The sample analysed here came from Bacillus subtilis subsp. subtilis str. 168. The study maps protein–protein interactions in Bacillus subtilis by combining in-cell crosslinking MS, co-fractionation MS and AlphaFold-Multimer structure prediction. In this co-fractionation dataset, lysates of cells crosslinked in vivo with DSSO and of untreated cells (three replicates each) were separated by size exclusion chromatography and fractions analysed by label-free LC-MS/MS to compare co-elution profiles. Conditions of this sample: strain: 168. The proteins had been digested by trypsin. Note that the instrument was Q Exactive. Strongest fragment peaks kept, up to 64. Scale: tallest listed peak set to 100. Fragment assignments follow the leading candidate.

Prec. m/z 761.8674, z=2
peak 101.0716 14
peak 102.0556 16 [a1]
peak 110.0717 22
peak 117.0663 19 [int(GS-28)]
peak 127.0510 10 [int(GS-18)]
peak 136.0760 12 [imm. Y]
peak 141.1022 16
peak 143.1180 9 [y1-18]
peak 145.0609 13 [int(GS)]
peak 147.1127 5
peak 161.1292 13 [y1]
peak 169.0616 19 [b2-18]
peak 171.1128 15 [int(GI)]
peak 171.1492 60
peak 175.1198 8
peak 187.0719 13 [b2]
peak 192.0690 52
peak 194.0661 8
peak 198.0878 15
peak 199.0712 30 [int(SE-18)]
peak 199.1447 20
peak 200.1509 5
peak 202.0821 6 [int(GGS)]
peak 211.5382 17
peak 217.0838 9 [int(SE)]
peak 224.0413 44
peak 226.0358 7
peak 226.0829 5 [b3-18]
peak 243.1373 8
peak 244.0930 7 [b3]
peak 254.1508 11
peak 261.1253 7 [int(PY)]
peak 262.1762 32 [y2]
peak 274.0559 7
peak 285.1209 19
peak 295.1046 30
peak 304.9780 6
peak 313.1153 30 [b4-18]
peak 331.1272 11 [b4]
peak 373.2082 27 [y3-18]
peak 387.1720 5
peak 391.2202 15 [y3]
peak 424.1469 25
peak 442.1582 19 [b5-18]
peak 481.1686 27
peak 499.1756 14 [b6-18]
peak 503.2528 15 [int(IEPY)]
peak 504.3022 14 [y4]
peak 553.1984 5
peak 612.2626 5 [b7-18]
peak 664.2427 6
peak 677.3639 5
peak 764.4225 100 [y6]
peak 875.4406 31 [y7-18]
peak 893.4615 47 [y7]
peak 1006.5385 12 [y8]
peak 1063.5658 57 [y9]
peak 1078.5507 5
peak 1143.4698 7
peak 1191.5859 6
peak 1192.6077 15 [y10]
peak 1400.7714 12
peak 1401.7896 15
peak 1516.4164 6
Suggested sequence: EGGSEGIEPYLETK[+14.0157] [fair]; EGGSEGIEPYLE[+14.0157]TK [speculative]
Measured neutral mass: 1521.720 Da